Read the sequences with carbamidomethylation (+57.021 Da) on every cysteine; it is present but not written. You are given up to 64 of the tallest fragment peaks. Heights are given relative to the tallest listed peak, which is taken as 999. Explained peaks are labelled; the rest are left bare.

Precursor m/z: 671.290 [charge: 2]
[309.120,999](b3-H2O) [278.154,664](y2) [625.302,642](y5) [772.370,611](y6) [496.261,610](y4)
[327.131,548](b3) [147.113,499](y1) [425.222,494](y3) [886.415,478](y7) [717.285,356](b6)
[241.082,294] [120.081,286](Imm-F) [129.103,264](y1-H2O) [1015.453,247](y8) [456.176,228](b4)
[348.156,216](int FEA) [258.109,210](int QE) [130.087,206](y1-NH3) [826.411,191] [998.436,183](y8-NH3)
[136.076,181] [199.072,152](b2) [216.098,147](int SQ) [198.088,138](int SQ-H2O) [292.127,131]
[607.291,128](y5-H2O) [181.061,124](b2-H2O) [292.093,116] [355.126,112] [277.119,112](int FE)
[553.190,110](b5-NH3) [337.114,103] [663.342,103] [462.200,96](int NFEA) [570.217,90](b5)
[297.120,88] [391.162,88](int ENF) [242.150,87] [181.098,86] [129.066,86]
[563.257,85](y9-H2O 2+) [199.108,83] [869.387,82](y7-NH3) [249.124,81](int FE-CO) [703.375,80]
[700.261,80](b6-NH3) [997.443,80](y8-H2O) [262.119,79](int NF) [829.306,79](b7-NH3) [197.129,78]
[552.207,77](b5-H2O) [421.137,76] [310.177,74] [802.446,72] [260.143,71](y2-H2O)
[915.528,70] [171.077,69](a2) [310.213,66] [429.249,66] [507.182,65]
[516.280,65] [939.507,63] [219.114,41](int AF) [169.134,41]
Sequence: (pyro)-QSQENFEAFMK
Posterior probability: 0.90
Mods: cyclisation to pyroglutamate on the N-terminus
Share of listed intensity explained: 80%
Neutral mass: 1340.565 Da
Order taken from the database: Q1-S2

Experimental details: organism=Homo sapiens. The fragmentation method was HCD.